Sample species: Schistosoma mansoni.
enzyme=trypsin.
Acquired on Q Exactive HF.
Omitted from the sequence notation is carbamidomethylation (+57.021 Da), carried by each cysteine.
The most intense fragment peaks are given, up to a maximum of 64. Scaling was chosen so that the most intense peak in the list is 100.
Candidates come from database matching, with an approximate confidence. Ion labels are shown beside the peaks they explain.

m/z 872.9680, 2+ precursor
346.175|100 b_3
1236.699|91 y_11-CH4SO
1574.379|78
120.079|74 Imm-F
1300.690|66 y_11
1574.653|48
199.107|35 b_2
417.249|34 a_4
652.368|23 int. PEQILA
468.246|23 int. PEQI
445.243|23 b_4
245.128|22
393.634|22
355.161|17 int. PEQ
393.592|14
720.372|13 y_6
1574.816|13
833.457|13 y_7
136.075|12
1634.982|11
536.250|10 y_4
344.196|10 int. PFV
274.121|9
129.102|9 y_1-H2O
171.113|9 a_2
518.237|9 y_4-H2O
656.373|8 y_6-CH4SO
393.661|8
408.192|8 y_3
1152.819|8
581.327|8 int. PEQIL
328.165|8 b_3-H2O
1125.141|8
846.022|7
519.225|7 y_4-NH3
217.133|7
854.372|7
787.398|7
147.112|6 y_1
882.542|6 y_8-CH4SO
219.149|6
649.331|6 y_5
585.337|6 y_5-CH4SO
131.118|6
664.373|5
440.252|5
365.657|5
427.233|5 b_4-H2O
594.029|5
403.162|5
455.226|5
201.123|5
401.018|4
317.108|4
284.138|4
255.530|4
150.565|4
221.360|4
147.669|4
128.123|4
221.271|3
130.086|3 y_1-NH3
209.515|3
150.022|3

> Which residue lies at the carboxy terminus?
The residue is lysine (K).

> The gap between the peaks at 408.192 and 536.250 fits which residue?
A residue mass of 128.059, that of glutamine (Q), matches the observed gap of 128.058.

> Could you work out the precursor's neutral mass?
The calculation (m/z − 1.00728) × 2 returns 1743.921 Da.

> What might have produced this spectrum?
TPFVPEQILAIQM(ox)NK [99%]

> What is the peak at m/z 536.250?
The ion observed at m/z 536.250 is y_4. It represents the last 4 residues (QMNK), charge 1+.

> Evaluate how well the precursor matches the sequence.
theoretical_mz=872.9687; error=-0.9 ppm.

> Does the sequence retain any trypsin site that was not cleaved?
None were missed.

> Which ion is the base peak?
The peak at m/z 346.175 comes from b_3, that is, the first 3 residues (TPF), charge 1+.